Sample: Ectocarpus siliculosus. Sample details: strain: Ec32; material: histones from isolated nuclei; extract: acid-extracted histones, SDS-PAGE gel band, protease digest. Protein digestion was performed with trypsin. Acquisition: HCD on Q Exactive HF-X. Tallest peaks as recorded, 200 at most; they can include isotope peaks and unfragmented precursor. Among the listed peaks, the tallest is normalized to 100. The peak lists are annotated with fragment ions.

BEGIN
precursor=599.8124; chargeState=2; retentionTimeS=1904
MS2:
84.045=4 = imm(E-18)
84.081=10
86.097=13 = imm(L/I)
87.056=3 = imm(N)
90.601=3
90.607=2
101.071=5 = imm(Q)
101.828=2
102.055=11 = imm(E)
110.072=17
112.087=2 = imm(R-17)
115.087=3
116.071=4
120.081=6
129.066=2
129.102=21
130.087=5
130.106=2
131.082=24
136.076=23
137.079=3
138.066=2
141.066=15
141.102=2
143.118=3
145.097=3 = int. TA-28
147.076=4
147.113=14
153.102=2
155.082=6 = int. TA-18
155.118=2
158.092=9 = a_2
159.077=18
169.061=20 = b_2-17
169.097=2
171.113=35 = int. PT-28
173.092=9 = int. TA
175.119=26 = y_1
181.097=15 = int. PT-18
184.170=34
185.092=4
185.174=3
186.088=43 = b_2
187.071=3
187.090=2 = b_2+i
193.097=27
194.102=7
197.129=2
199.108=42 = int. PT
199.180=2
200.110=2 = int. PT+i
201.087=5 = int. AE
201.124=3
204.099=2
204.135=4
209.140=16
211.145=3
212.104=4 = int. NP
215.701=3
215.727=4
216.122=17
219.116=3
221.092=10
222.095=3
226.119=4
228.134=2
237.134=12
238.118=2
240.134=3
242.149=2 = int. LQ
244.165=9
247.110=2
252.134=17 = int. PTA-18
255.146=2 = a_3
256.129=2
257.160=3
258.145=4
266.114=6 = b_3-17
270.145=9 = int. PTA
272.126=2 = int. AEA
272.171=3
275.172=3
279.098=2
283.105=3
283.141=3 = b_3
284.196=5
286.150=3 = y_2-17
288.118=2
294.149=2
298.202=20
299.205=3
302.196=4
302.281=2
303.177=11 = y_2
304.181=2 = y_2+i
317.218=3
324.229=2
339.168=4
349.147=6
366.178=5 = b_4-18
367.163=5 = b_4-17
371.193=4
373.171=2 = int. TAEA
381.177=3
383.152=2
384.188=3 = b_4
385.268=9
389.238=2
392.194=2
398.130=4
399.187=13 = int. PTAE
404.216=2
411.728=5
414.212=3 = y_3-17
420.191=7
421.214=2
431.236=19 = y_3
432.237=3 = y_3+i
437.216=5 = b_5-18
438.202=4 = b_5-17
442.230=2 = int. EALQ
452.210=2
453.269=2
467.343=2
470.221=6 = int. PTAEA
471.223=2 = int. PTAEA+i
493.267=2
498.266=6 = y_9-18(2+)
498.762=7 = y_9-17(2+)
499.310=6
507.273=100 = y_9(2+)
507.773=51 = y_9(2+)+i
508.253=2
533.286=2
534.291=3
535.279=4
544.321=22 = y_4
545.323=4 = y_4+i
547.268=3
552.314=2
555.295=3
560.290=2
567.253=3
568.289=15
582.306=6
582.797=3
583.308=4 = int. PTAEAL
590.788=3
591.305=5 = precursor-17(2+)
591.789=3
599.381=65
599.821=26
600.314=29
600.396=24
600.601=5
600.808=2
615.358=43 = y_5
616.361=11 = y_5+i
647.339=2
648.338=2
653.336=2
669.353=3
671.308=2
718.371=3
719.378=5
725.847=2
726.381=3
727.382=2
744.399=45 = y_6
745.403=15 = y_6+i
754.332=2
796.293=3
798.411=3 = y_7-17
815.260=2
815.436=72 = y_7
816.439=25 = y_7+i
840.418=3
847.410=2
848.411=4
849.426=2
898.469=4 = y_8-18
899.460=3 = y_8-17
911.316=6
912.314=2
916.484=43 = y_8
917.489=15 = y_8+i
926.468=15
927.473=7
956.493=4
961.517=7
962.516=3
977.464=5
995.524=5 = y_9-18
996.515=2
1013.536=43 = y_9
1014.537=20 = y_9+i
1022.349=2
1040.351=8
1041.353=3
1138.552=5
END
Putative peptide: ANPTAEALQQR
Confidence: high, 99%
Also possible: none in contention
Mods: none; Molecular formula: C49H83N17O18; Calculated mass: 1197.6102 Da; Mass error: +0.0 ppm; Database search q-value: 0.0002; Taxon: Ectocarpus siliculosus; Neutral mass: 1197.610 Da